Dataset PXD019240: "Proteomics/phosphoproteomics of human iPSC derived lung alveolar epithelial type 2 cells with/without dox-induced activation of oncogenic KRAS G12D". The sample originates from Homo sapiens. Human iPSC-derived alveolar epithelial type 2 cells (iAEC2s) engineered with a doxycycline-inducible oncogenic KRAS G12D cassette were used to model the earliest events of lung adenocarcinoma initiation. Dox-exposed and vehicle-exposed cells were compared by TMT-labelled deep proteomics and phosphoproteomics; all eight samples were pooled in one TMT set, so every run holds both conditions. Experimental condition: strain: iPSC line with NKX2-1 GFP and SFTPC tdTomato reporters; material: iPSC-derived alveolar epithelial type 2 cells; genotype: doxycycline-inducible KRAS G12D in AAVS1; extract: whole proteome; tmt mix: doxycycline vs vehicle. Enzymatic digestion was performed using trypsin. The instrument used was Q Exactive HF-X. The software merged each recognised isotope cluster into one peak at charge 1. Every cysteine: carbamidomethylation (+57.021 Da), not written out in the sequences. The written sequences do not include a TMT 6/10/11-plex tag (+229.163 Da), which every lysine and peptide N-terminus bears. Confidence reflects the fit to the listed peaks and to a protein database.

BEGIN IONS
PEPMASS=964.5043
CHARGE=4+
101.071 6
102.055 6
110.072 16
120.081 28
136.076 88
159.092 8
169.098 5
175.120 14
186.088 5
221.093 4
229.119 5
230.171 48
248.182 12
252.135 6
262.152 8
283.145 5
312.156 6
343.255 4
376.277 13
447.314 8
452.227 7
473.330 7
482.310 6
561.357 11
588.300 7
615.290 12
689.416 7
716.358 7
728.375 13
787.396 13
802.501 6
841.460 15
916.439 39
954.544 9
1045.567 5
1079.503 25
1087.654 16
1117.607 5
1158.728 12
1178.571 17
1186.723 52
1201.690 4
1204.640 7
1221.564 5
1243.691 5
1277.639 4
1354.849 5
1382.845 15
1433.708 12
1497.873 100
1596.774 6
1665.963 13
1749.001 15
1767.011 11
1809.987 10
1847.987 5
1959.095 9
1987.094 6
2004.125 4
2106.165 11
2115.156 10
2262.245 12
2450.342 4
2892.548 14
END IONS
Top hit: WGDAGAEYVVESTGVFTTMEKAGAHLQGGAK
Probability: 0.90
Close rivals: none in contention
PTMs: only the fixed ones | Monoisotopic mass: 3853.9918 Da | Bonds covered: 12 of 30 | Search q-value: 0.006 | Residues the ladder does not order: W1-D3, A4-G5, E11-H25
Fragment assignments: [(376.277, "y(1)"), (447.314, "y(2)"), (561.357, "y(4)"), (689.416, "y(5)"), (802.501, "y(6)"), (588.300, "b(3)"), (716.358, "b(5)"), (787.396, "b(6)"), (916.439, "b(7)"), (1079.503, "b(8)"), (1178.571, "b(9)"), (1277.639, "b(10)"), (186.088, "internal GGA"), (101.071, "Imm-Q"), (102.055, "Imm-E"), (110.072, "Imm-H"), (120.081, "Imm-F"), (136.076, "Imm-Y"), (159.092, "Imm-W"), (230.171, "intact tag")]